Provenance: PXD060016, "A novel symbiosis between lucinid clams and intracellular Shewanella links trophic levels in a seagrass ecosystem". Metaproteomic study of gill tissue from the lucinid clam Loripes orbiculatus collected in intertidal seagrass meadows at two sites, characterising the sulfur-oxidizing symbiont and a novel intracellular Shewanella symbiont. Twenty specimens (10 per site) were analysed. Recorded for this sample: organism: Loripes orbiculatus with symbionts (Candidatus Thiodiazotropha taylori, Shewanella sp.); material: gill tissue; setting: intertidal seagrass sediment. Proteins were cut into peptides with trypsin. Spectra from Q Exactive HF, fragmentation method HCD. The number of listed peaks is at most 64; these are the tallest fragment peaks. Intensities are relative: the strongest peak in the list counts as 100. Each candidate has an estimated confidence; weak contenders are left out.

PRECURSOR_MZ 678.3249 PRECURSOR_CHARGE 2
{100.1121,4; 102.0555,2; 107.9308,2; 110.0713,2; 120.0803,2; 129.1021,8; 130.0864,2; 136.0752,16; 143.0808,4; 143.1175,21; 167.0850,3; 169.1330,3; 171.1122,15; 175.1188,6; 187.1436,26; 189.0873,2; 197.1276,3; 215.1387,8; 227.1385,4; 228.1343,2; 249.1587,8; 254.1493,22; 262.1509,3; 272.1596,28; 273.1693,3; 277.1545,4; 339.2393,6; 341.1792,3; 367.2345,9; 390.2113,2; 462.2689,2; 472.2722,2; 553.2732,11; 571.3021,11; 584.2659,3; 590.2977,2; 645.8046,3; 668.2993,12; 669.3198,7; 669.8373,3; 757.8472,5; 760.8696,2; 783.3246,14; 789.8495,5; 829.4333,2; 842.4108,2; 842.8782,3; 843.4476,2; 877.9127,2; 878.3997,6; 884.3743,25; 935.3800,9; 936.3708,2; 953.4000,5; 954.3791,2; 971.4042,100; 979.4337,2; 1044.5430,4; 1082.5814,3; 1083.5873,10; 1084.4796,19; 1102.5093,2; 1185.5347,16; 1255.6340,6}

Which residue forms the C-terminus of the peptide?
Arginine, symbol R.

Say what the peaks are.
175.1188 (y1 +R); 262.1509 (y2 +S); 390.2113 (y3 +Q); 553.2732 (y4 +Y); 668.2993 (y5 +D); 783.3246 (y6 +D); 884.3743 (y7 +T); 971.4042 (y8 +S); 1084.4796 (y9 +I); 1185.5347 (y10 +T); 171.1122 (b2 +GI); 272.1596 (b3 +T); 472.2722 (b5 +IS); 953.4000 (y8-18); 954.3791 (y8-17); 584.2659 (y10-18^2); 254.1493 (b3-18); 367.2345 (b4-18); 143.1175 (a2); 669.3198 (precursor-18^2); 187.1436 (int(IT-28)); 189.0873 (int(ST)); 197.1276 (int(IT-18)); 215.1387 (int(IT)); 136.0752 (imm Y)

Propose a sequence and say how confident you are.
GITISTDDYQSR, 99%